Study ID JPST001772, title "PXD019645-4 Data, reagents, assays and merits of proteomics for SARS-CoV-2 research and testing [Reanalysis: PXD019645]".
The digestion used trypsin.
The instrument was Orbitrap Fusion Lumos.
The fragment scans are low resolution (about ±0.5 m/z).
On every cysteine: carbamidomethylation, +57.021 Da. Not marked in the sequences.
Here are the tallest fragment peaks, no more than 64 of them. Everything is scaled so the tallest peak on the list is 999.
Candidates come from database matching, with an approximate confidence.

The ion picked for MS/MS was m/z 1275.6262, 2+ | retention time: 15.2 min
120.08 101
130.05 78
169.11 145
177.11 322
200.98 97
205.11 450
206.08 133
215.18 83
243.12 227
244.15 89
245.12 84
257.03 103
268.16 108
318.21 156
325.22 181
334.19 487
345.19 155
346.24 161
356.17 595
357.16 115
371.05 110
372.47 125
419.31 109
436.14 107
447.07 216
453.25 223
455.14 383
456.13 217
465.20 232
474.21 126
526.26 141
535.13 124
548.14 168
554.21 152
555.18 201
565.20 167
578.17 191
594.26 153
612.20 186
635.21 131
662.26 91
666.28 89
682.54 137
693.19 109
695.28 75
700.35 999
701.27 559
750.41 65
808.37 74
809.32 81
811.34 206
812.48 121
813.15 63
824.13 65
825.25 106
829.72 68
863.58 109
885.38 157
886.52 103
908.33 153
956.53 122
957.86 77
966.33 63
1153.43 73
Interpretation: GFEIMYDSDVLQPVAGQPEEVVK
Confidence: very likely
Chemical formula: C114H176N26O38S
Matched intensity: 40%
Cleavages seen: 9 of 22
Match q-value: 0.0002
Observed mass: 2549.238 Da
Order not shown by the fragments: G1-F2, Y6-V14, G16-Q17, P18-E19, V21-K23
What each peak is: 120.08: imm. F; 130.05: y1-NH3; 177.11: a2; 205.11: b2; 334.19: b3; 345.19: y3; 447.07: b4; 474.21: y4; 578.17: b5; 700.35: y6; 701.27: y6 iso1; 811.34: y7-NH3; 812.48: y7-NH3 iso1; 885.38: y8; 886.52: y8 iso1; 956.53: y9